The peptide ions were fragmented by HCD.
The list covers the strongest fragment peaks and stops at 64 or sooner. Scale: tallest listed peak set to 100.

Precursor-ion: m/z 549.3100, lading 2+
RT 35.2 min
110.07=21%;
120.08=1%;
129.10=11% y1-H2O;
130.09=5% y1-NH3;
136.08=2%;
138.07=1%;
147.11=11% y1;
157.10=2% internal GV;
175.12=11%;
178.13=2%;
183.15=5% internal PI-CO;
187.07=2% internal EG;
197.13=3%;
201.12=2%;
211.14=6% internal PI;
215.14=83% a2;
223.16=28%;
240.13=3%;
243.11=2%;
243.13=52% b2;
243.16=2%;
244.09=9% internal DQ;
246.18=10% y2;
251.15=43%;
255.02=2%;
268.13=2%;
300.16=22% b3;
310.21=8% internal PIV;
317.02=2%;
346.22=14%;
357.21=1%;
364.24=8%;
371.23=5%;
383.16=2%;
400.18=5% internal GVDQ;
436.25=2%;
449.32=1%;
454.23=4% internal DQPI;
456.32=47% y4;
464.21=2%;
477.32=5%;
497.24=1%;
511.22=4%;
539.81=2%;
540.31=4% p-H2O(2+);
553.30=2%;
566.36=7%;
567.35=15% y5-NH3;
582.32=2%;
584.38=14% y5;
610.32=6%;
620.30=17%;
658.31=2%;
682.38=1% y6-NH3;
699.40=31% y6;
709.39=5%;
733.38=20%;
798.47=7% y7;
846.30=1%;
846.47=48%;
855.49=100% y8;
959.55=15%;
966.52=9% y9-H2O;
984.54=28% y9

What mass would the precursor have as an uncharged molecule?
First m/z − 1.00728, then × 2: 1096.605 Da.

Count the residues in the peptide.
Residues: 10.

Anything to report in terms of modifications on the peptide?
No modification to report.

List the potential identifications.
IEGVDQPIVK
Match probability: 0.90

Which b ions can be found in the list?
b2 and b3.

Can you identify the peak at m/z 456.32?
That peak, m/z 456.32, is y4: the last 4 residues (PIVK), charge 1+.